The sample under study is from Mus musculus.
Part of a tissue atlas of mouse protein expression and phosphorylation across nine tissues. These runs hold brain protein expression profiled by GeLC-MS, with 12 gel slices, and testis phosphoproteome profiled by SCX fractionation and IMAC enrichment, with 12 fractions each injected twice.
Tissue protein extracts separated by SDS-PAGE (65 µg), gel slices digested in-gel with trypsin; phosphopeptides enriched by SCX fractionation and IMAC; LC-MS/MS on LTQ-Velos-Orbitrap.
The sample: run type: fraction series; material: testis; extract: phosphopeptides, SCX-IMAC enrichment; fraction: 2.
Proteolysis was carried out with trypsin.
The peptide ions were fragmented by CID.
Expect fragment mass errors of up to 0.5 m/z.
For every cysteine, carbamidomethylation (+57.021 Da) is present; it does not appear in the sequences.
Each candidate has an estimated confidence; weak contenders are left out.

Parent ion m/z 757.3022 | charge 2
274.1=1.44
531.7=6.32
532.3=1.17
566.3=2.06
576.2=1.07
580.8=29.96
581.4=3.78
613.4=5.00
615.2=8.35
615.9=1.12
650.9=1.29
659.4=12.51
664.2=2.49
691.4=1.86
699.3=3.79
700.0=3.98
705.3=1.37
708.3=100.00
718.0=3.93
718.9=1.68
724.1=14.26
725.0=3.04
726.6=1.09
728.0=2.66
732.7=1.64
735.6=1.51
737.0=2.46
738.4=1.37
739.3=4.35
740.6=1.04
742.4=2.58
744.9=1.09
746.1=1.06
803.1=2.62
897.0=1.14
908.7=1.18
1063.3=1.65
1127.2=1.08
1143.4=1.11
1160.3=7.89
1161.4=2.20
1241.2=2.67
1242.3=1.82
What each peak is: y5 at 613.4; y6 +E at 742.4; y10(2+) at 580.8; y11(2+) +S(ph) at 664.2; y12(2+) +A at 700.0; y11-H3PO4(2+) at 615.2; b8-H3PO4 at 803.1; p-H3PO4(2+) at 708.3
First choice: DAS(ph)PPGS(ph)EPEIVR (prob. 99%)
Monoisotopic mass: 1512.5899 Da; Precursor error: -0.0 ppm; Bonds covered: 5 of 12; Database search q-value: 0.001; Neutral mass: 1512.590 Da